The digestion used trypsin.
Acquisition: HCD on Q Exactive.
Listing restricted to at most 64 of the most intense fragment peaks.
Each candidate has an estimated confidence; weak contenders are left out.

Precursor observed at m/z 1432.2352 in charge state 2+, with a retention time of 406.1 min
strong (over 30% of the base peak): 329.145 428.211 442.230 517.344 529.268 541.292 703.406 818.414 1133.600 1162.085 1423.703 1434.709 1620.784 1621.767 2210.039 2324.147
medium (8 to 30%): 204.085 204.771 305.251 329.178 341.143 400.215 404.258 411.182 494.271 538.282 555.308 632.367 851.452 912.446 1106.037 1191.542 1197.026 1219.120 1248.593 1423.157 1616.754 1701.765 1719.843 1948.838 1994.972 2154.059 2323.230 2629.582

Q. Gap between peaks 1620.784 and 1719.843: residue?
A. Gap: 99.059 | Match: valine (V) | Residue mass: 99.068

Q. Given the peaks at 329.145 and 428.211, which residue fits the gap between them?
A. A difference of 99.066 is observed; it matches valine (V), residue mass 99.068.

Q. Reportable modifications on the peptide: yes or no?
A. No modification to report.

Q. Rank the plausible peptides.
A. VNDVILGGTFQVGEWDTTLDADITKR (prob. 0.90)

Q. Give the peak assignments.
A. {"y3": 404.258, "y4": 517.344, "y5": 632.367, "y6": 703.406, "y10": 1133.600, "y12": 1434.709, "y14": 1620.784, "y15": 1719.843, "y17": 1994.972, "y20": 2210.039, "y21++": 1162.085, "b3": 329.145, "b4": 428.211, "b5": 541.292, "b4-NH3": 411.182, "b9-H2O": 851.452, "a4": 400.215, "precursor-NH3++": 1423.703, "internal LGGT": 329.178, "internal NDVI": 442.230}